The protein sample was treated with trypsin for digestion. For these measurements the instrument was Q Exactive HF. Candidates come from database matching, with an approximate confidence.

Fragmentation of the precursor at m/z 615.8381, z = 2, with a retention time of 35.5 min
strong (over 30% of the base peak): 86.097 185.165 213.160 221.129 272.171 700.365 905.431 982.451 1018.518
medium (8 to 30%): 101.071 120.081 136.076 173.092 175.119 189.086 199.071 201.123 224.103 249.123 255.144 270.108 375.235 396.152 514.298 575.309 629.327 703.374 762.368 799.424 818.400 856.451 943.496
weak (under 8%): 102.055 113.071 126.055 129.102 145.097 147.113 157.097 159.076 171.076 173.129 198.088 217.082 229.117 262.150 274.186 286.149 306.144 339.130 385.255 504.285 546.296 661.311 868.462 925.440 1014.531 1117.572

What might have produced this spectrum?
- LVLSDQAETVR - 99%

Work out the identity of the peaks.
- 86.10: imm L/I
- 101.07: imm Q
- 102.06: imm E
- 173.13: LS-CO internal
- 175.12: y1
- 185.17: a2
- 201.12: LS internal
- 213.16: b2
- 274.19: y2
- 375.24: y3
- 575.31: y5
- 703.37: y6
- 818.40: y7
- 856.45: b8
- 905.43: y8
- 1018.52: y9
- 1117.57: y10
Likely interfering peptide: TFGYTEEEVR [z=2] - b2 249.12, b3 306.14, y5 661.31, y6 762.37, y8 982.45